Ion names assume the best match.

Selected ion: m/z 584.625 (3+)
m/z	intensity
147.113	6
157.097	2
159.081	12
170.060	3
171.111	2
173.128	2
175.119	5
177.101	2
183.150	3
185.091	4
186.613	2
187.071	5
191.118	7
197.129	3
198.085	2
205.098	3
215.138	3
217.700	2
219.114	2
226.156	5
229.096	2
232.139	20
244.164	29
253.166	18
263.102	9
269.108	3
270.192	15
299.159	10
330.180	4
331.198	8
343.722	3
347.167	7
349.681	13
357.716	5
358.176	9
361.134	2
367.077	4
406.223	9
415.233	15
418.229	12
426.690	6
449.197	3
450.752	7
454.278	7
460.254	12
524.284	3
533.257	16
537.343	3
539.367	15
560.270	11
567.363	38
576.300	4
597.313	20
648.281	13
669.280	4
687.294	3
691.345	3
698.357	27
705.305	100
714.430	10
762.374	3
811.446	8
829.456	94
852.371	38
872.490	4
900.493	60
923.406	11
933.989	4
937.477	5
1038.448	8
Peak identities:
147.113 y1 +K
244.164 y2 +P
331.198 y3 +S
418.229 y4 +S
533.257 y5 +D
648.281 y6 +D
705.305 y7 +G
852.371 y8 +F
426.690 y8++
923.406 y9 +A
1038.448 y10 +D
270.192 b2 +IR
454.278 b4 +PS
567.363 b5 +L
714.430 b6 +F
357.716 b6++
829.456 b7 +D
415.233 b7++
900.493 b8 +A
450.752 b8++
524.284 b9++ +F
226.156 y2-H2O
157.097 y3-H2O++
687.294 y7-H2O
253.166 b2-NH3
175.119 b3-H2O++
811.446 b7-H2O
406.223 b7-H2O++
539.367 a5
177.101 int. FG-CO
185.091 int. PS
187.071 int. DA
191.118 int. AF-CO
205.098 int. FG
219.114 int. AF
263.102 int. FD
560.270 int. PSLFD
Sequence: IRPSLFDAFGDDSSPK
Confidence in the match: 0.99
PTMs: none
Elemental formula: C78H118N20O26
Monoisotopic mass: 1750.8526 Da
Matched intensity: 75%
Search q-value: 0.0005
Precursor neutral mass: 1750.853 Da
Order not shown by the fragments: I1-R2, P3-S4

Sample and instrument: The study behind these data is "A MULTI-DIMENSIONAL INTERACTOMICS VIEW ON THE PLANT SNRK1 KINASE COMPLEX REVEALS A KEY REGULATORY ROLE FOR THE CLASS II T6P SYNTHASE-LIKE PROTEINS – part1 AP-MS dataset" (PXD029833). Source organism: Arabidopsis thaliana. Digestion enzyme: trypsin.